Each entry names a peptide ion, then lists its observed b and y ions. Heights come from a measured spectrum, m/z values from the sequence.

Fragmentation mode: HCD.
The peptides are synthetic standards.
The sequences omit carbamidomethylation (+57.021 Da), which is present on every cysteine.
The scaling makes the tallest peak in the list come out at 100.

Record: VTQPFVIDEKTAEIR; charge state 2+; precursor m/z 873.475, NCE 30
175.119	5	y1
201.123	4	b2
288.203	16	y2
329.182	4	b3
417.246	2	y3
426.235	2	b4
488.283	4	y4
537.793	3	y9²⁺
573.303	5	b5
587.327	8	y10²⁺
589.330	9	y5
660.862	6	y11²⁺
672.372	4	b6
709.388	100	y12²⁺
717.425	8	y6
773.417	5	y13²⁺
785.456	1	b7
823.941	6	y14²⁺
846.468	19	y7
900.483	1	b8
961.495	31	y8
1074.579	44	y9
1173.647	17	y10
1320.716	9	y11
1417.769	64	y12
1545.827	1	y13

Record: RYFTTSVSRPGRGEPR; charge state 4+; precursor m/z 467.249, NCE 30
175.119	1	y1
272.172	5	y2
462.760	4	y8²⁺
467.252	100	y13³⁺
532.274	6	b14³⁺
570.629	2	y15³⁺

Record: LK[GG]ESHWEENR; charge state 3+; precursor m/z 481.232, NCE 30
175.119	6	y1
289.162	25	y2
355.185	6	b5²⁺
356.229	4	b2
367.167	7	y5²⁺
418.204	23	y3
435.696	28	y6²⁺
479.212	28	y7²⁺
485.272	3	b3
512.746	3	b7²⁺
543.734	75	y8²⁺
547.247	63	y4
572.304	2	b4
577.267	2	b8²⁺
664.803	100	y9²⁺
709.363	17	b5
733.326	73	y5
870.385	7	y6
957.417	13	y7
1086.460	7	y8

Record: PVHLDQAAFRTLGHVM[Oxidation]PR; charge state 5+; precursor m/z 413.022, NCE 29
167.597	10	b3²⁺
175.119	17	y1
197.128	3	b2
224.139	2	b4²⁺
259.641	12	y4²⁺
272.172	52	y2
281.653	69	b5²⁺
328.171	16	y5²⁺
334.187	100	b3
345.682	15	b6²⁺
356.682	10	y6²⁺
410.557	9	y10³⁺
413.224	53	y7²⁺
419.207	40	y3
434.236	37	y11³⁺
447.271	9	b4
457.915	41	y12³⁺
463.747	4	y8²⁺
500.602	4	y13³⁺
515.276	8	b14³⁺
518.276	51	y4
538.944	7	y14³⁺
562.298	26	b5
576.638	8	y15³⁺
597.310	3	b16³⁺
615.332	15	y10²⁺
650.851	32	y11²⁺
686.369	37	y12²⁺
690.357	10	b6
703.881	15	b13²⁺
712.356	8	y6
750.399	3	y13²⁺
761.394	3	b7
772.410	3	b14²⁺
807.912	5	y14²⁺

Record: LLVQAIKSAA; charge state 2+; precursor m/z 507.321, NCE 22
161.092	13	y2
227.175	92	b2
248.124	6	y3
326.244	27	b3
376.219	23	y4
394.237	100	y8²⁺
427.279	16	b8²⁺
450.779	7	y9²⁺
454.302	22	b4
462.797	14	b9²⁺
489.303	21	y5
525.340	16	b5
560.340	46	y6
638.424	18	b6
688.399	50	y7
787.467	69	y8
853.551	16	b8
900.551	5	y9
924.588	5	b9

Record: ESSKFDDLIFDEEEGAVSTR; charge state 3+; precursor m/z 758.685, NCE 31
175.119	13	y1
217.082	6	b2
276.167	10	y2
363.199	54	y3
432.209	1	b4
461.711	2	b8²⁺
462.267	34	y4
518.253	2	b9²⁺
533.304	19	y5
579.277	4	b5
590.326	100	y6
694.304	7	b6
719.368	65	y7
809.331	15	b7
848.411	48	y8
922.415	53	b8
977.453	28	y9
1035.499	27	b9
1092.480	41	y10
1182.568	4	b10
1239.549	33	y11
1297.595	2	b11
1352.633	1	y12